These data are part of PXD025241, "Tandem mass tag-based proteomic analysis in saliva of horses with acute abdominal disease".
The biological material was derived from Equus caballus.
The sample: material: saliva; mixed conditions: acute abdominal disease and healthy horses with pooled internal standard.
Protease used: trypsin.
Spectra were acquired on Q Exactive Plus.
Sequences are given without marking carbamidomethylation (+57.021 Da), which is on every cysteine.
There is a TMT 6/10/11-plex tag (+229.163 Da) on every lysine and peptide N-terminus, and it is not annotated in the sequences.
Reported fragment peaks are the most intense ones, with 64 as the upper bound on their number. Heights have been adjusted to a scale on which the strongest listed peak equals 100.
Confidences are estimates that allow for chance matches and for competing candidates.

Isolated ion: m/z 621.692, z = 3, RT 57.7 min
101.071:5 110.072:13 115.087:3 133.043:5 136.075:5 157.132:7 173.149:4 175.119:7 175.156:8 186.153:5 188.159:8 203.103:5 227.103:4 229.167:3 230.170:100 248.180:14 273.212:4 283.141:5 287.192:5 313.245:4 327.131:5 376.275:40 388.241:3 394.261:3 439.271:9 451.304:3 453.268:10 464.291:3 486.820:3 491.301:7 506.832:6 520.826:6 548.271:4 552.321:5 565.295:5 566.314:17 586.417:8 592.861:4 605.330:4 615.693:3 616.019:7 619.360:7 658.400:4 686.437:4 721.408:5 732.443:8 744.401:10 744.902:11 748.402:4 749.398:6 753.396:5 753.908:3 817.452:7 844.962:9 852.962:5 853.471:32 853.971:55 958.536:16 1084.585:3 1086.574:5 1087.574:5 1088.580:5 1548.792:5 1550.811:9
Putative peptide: GTCKPELQDK (0.99)
Mods: only the fixed ones | Explained intensity: 46% | Bonds covered: 8 of 9 | Source protein: Fc gamma binding protein (FCGBP, A0A3Q2I7S8) | Termini: one end was not made by the enzyme | Order not fixed by the main ion series: P5-E6
Marked peaks: 230.170 [tag ion]; 376.275 [y1]; 566.314 [b6^2]; 958.536 [y6]; 744.902 [b9^2 M+1]; 744.401 [b9^2]; 453.268 [b4^2]; 439.271 [y7^3]; 732.443 [y4]; 619.360 [y3]; 616.019 [parent-NH3^3]; 491.301 [y2]; 101.071 [Imm-Q]; 133.043 [Imm-C(cam)]; 287.192 [b1]; 548.271 [b3]; 658.400 [y7^2]; 615.693 [parent-H2O^3]; 388.241 [b2]